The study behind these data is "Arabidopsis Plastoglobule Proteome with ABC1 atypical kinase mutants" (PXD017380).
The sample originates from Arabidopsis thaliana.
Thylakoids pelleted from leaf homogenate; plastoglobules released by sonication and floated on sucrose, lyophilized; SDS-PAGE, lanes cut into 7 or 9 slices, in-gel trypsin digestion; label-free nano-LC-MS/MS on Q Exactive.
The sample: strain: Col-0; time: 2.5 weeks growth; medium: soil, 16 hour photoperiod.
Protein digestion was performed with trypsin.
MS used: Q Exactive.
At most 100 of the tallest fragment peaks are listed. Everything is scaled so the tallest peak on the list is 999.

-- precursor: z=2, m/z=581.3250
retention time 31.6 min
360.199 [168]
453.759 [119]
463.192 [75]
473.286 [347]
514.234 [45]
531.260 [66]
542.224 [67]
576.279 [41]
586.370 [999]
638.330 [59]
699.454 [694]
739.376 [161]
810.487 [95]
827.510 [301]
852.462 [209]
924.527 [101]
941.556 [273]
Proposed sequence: GYNQILLNAR
Match confidence: about even, 50%
Other candidates: GYNQIILNAR - about even, 50%
Precursor neutral mass: 1160.635 Da
Peak annotations, taking the likeliest candidate: y3 = 360.199, b4 = 463.192, y4 = 473.286, b5 = 576.279, y5 = 586.370, y6 = 699.454, y7-17 = 810.487, y7 = 827.510, y8-17 = 924.527, y8 = 941.556